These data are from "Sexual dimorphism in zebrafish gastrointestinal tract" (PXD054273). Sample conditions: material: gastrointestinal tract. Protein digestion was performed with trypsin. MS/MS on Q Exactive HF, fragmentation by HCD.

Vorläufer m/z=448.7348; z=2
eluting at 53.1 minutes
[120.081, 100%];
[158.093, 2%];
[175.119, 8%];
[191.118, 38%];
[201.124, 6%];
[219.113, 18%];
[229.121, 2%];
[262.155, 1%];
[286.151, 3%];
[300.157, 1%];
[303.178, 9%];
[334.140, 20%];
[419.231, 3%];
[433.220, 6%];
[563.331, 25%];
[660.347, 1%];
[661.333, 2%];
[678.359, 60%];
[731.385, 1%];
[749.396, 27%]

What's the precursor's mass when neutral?
Evaluating 2 × (m/z − 1.00728) gives 895.455 Da.

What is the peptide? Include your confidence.
FADIFGAR [very strong, 99%]

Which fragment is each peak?
120.081: imm. F
678.359: y6
191.118: a2
749.396: y7
563.331: y5
334.140: b3
219.113: b2
303.178: y3
175.119: y1
433.220: y4-NH3
286.151: y3-NH3
158.093: y1-NH3
661.333: y6-NH3
300.157: int. ADI
660.347: y6-H2O
731.385: y7-H2O